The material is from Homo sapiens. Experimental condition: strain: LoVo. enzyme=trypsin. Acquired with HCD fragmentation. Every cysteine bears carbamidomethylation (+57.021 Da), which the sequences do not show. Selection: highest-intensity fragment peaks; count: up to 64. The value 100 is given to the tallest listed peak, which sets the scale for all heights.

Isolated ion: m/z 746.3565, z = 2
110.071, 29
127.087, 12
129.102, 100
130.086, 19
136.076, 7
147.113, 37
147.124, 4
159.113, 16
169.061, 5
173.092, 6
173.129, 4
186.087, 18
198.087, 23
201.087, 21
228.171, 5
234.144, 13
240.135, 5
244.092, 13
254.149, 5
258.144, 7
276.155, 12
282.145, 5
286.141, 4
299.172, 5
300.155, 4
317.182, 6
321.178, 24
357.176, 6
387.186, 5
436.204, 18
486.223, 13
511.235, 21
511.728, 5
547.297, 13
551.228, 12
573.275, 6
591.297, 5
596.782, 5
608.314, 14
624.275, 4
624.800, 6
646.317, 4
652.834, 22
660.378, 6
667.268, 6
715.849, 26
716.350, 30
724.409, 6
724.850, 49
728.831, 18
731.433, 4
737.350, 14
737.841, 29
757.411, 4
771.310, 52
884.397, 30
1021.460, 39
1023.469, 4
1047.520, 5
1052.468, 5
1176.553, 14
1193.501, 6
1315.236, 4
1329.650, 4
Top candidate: EAVK(+43.01)HIGYDDSSK [medium, 80%] or (+43.01)-EAVKHIGYDDSSK [very low, 20%]
Localization is not certain.
Taxon: Homo sapiens
Assignments, assuming the first: {"y1": 147.113, "y2": 234.144, "y3": 321.178, "y4": 436.204, "y5": 551.228, "y7": 771.310, "y8": 884.397, "y9": 1021.460, "y9^2+": 511.235, "y10^2+": 596.782, "y11^2+": 646.317, "b2": 201.087, "b3": 300.155, "b5": 608.314, "y1-H2O": 129.102, "y1-NH3": 130.086, "b3-H2O": 282.145, "a2": 173.092, "precursor-H2O^2+": 737.350, "precursor-NH3^2+": 737.841, "imm(H)": 110.071, "imm(Y)": 136.076}